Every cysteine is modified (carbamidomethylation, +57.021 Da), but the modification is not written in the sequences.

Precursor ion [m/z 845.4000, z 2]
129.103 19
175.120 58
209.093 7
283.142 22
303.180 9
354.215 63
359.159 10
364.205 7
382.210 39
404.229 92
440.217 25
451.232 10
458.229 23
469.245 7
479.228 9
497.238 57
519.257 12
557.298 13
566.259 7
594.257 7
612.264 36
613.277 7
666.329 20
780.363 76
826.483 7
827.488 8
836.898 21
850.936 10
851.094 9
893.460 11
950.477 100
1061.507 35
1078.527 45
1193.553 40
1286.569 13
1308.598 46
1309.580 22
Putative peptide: KN(-nh3)GVDDQGINFDTGAR (0.75); alternatively anything else (0.25)
Peaks accounted for:
- y1, 175.120
- b2-NH3, 209.093
- b3, 283.142
- y3, 303.180
- a4, 354.215
- b4-H2O, 364.205
- b4, 382.210
- y4, 404.229
- a5, 469.245
- b5-H2O, 479.228
- b5, 497.238
- y5, 519.257
- b6-H2O, 594.257
- b6, 612.264
- y6, 666.329
- y7, 780.363
- precursor-NH3++, 836.898
- y8, 893.460
- y9, 950.477
- y10-NH3, 1061.507
- y10, 1078.527
- y11, 1193.553
- b12, 1286.569
- y12, 1308.598

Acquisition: The sample was prepared from Arabidopsis thaliana. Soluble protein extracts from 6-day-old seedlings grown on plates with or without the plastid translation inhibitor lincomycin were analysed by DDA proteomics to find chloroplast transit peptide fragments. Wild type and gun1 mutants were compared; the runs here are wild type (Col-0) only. Conditions of this sample: strain: Col-0; genotype: wild type; material: seedlings (cotyledons); treatment: lincomycin; time: 6 days after sowing; extract: soluble protein fraction. Protease used: trypsin. Spectra were acquired on Q Exactive.